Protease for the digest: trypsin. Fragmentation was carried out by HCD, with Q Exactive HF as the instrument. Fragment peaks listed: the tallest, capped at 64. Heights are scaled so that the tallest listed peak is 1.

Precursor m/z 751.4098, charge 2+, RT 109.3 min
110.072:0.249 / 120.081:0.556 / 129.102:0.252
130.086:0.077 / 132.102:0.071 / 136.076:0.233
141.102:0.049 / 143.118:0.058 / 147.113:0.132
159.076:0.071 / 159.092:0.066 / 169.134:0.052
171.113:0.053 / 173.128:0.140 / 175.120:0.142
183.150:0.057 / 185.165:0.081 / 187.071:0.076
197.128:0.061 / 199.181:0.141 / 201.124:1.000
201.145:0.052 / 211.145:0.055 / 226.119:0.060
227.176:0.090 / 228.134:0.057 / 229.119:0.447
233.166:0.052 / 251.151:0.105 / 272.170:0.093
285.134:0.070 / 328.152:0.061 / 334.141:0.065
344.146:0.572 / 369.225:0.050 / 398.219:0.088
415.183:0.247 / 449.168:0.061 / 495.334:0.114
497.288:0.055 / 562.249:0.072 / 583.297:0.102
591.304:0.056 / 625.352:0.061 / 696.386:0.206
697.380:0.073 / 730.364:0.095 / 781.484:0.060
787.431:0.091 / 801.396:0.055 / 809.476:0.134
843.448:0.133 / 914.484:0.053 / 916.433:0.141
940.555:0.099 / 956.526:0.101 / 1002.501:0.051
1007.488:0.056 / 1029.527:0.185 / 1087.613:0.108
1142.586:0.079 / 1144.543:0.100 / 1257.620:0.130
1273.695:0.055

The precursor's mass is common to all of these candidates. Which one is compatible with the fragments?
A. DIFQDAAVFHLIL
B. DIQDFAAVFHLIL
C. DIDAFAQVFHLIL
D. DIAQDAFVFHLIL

C
The b and y ion matches total 7 for A, 7 for B, 12 for C and 7 for D.

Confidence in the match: very strong, 99%
Matched peaks: 201.12 [a2]; 344.15 [b3]; 120.08 [immonium F]; 229.12 [b2]; 110.07 [immonium H]; 415.18 [b4]; 1257.62 [b11]; 495.33 [y4]; 1087.61 [y9]; 251.15 [int HL]; 1144.54 [b10]; 940.56 [y8]; 227.18 [y2-H2O]; 398.22 [int FHL]; 187.07 [int DA]; 562.25 [b5]; 132.10 [y1]; 159.08 [int DA-CO]; 285.13 [int FH]; 334.14 [int DAF]; 228.13 [int QV]; 1007.49 [b9]; 1273.70 [y11]; 497.29 [int VFHL]